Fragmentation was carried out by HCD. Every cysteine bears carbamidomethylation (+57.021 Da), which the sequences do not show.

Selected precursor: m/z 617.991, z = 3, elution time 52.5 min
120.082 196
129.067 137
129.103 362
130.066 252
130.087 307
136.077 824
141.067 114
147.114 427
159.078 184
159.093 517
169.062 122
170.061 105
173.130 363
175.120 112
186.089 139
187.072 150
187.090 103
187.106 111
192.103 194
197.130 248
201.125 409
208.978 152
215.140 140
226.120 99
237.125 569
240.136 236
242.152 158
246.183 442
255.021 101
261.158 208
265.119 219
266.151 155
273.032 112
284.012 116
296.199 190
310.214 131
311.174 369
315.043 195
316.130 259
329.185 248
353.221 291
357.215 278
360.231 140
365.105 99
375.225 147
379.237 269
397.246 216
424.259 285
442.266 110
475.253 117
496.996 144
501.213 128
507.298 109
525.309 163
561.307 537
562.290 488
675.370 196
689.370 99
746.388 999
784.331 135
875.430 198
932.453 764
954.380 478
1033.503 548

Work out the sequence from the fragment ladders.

The precursor has m/z 617.991 and charge 3+, which gives a neutral mass of 1850.951 Da.

y series, read from the C-terminus, starting from water plus a proton (19.018):
y1 147.114: +128.096 = K
y2 246.183: +99.069 = V
y3 375.225: +129.042 = E
y4 561.307: +186.082 = W
y5 689.370: +128.063 = Q
y6 746.388: +57.018 = G
y7 875.430: +129.042 = E
y8 932.453: +57.023 = G
y9 1033.503: +101.050 = T
Interval from the last y ion to the full peptide (MH+): 818.46 = a stretch of undetermined residues

b series, read from the N-terminus, beginning at a proton (1.007):
b? 129.067: +128.060 = tentatively Q, or A + G, order unknown
b? 242.152: +113.085 = L/I
b? 329.185: +87.033 = S
b? 442.266: +113.081 = L/I

Across the two ladders, b 442.266 to the complement of y 1033.503: 377.20 = a stretch of undetermined residues

That gives [128.060 Da]LSL[377.20 Da]TGEGQWEVK; these steps do not settle the rest. Read L as L or I.

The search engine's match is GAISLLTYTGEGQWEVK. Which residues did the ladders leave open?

Gap 128.060 -> GA (128.059)
Gap 377.20 -> LTY (377.195)
Total: 1850.941 Da calculated, 1850.951 Da from the precursor.

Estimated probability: 99%
Fragment ions: 746.388: y6, 136.077: imm Y, 932.453: y8, 237.125: int. TY-CO, 1033.503: y9, 561.307: y4, 159.093: imm W, 246.183: y2, 147.114: y1, 201.125: int. IS, 311.174: b4-H2O, 173.130: int. IS-CO, 129.103: y1-H2O, 130.087: y1-NH3, 424.259: b5-H2O, 357.215: y3-H2O, 316.130: int. WE, 197.130: int. LT-H2O, 329.185: b4, 265.119: int. TY, 875.430: y7, 159.078: int. TG, 242.152: b3, 187.072: int. GE, 375.225: y3, 215.140: int. LT, 186.089: int. GQ, 129.067: b2, 501.213: int. EGQW, 169.062: int. GE-H2O, 141.067: int. TG-H2O, 442.266: b5, 689.370: y5